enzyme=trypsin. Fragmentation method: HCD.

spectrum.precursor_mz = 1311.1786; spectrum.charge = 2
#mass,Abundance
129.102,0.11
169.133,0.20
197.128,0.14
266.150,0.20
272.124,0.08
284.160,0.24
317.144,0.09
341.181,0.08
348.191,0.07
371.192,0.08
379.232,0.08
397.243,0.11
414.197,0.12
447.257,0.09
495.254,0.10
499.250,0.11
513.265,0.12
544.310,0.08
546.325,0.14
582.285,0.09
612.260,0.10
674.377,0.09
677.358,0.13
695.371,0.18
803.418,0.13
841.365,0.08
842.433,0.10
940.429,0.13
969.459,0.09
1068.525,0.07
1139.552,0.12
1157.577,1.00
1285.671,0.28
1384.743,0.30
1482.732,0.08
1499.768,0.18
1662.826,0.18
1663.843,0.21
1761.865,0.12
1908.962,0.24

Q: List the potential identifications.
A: ATGSPVSIFVYDVKPGAEEQTQVAK
Estimated probability: 0.99
Competing matches: -

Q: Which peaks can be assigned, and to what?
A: 129.102 [y1-H2O+], 169.133 [internal PV-CO], 197.128 [internal PV], 266.150 [internal SPV-H2O], 284.160 [internal SPV], 317.144 [b4+], 341.181 [internal GSPV], 348.191 [internal SIF], 371.192 [internal SPVS], 397.243 [internal PVSI], 414.197 [b5+], 447.257 [internal VSIF], 495.254 [b6-H2O+], 513.265 [b6+], 544.310 [internal PVSIF], 546.325 [y5+], 582.285 [b7-H2O+], 612.260 [internal PGAEEQ], 674.377 [y6+], 695.371 [b8-H2O+], 803.418 [y7+], 842.433 [b9-H2O+], 1157.577 [y11+], 1285.671 [y12+], 1384.743 [y13+], 1482.732 [y14-NH3+], 1499.768 [y14+], 1662.826 [y15+], 1663.843 [y15+ iso1], 1908.962 [y17+]

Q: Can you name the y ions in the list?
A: y5, y6, y7, y11, y12, y13, y14, y15 and y17.

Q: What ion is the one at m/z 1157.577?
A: Ion y11+ is the peak at m/z 1157.577: the last 11 residues (PGAEEQTQVAK), charge 1+.

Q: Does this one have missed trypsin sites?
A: The peptide contains none.

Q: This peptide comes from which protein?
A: N-terminal kinase-like protein (SCYL1, Q96KG9), residues 38 to 62.